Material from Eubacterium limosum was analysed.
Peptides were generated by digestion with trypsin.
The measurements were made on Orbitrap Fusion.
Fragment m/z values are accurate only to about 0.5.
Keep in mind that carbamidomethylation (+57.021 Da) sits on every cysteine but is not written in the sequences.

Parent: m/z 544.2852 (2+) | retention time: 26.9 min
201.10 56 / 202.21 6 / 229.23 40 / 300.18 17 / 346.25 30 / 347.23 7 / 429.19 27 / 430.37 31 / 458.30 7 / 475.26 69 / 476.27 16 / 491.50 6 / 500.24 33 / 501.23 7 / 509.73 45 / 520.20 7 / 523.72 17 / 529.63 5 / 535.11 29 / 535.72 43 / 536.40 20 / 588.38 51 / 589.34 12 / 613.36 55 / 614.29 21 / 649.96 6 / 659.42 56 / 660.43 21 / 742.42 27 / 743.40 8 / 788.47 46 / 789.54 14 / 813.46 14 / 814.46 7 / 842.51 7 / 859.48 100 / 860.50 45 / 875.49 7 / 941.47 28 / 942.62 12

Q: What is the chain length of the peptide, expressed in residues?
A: 10 residues long.

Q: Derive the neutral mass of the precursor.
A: 1086.556 Da, i.e. (m/z − 1.00728) × 2.

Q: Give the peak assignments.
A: 346.25 y3, 475.26 y4, 588.38 y5, 659.42 y6, 788.47 y7, 859.48 y8, 430.37 y8++, 229.23 b2, 300.18 b3, 429.19 b4, 500.24 b5, 613.36 b6, 742.42 b7, 813.46 b8, 941.47 b9, 458.30 y4-NH3, 842.51 y8-NH3, 201.10 a2, 535.72 p-H2O++, 476.27 y4 13C, 501.23 b5 13C, 589.34 y5 13C, 614.29 b6 13C, 660.43 y6 13C, 743.40 b7 13C, 789.54 y7 13C, 814.46 b8 13C, 860.50 y8 13C, 942.62 b9 13C

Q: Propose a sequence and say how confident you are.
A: DIAEALEAQK
ID confidence: 0.99
Also possible: none

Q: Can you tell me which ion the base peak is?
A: For m/z 859.48, the assignment is y8: the last 8 residues (AEALEAQK), charge 1+.

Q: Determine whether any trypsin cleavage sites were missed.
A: It has none.

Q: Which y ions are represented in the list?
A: y3, y4, y5, y6, y7 and y8.

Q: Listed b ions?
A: b2, b3, b4, b5, b6, b7, b8 and b9.